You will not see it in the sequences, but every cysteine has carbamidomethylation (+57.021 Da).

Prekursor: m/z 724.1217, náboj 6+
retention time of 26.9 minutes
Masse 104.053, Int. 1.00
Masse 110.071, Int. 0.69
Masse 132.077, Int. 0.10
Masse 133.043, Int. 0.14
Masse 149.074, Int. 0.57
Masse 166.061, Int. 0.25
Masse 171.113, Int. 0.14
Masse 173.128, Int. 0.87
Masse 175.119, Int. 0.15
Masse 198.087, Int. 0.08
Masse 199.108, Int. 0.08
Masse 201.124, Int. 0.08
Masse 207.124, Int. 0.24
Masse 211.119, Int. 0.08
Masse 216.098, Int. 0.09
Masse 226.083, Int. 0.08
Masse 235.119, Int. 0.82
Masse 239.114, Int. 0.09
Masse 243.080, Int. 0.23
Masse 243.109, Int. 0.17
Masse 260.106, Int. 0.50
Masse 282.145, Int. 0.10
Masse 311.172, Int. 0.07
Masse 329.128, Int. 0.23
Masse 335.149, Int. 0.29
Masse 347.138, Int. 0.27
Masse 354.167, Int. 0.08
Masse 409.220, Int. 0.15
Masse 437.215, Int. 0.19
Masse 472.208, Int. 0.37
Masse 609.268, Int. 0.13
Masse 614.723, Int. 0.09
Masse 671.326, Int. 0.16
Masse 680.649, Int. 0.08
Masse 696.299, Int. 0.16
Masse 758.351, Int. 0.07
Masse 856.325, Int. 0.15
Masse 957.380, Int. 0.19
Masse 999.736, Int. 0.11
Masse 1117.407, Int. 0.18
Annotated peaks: no ion series assigned
Suggested sequence: no reliable match
Precursor neutral mass: 4338.687 Da

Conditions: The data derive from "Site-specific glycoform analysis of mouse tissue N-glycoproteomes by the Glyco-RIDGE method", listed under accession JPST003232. Species of origin: Mus musculus. The study maps site-specific N-glycoforms across six mouse tissues (kidney, liver, pancreas, spleen, stomach, testis) to compare glycan heterogeneity between tissues. It uses an MS1-based glycopeptide detection method (Glyco-RIDGE). Glycopeptides were desialylated and some were fractionated on reversed-phase (ODS) before LC-MS. Sample details: material: testis. The peptides come from proteins digested with trypsin. Data were collected on LTQ Orbitrap Velos.